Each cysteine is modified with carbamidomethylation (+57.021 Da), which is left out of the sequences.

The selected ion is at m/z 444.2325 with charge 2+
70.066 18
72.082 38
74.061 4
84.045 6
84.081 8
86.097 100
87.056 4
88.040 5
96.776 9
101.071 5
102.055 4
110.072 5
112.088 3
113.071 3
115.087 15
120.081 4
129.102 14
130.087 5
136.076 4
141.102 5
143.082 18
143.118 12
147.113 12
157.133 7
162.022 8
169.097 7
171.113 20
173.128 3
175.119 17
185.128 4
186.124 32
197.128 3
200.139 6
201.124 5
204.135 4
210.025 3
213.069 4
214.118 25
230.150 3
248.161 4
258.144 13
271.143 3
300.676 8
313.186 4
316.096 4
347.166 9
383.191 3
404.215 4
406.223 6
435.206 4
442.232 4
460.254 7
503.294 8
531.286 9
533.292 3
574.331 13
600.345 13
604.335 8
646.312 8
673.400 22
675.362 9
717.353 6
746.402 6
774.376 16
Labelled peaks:
86.097 → immonium L/I
171.113 → b2
175.119 → y1
774.376 → y8
143.118 → a2
531.286 → y5
347.166 → y3
646.312 → y6
460.254 → y4
717.353 → y7
88.040 → immonium D
112.088 → immonium R-NH3
Best candidate: LGADAIGDR
Estimated probability: 0.99
Elemental formula: C36H62N12O14 | Calculated mass: 886.4508 Da | Precursor error: -0.4 ppm | Explained intensity: 33% | Backbone bonds with an ion: 7 of 8 | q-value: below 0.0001 | Stretches of unproven order: G7-D8

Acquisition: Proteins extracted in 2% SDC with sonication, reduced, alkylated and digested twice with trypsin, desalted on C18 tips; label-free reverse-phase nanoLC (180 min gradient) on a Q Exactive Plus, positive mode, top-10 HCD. Recorded for this sample: organism: Synechococcus; treatment: cyanophage infection. Protease used: trypsin. The fragments were produced by HCD.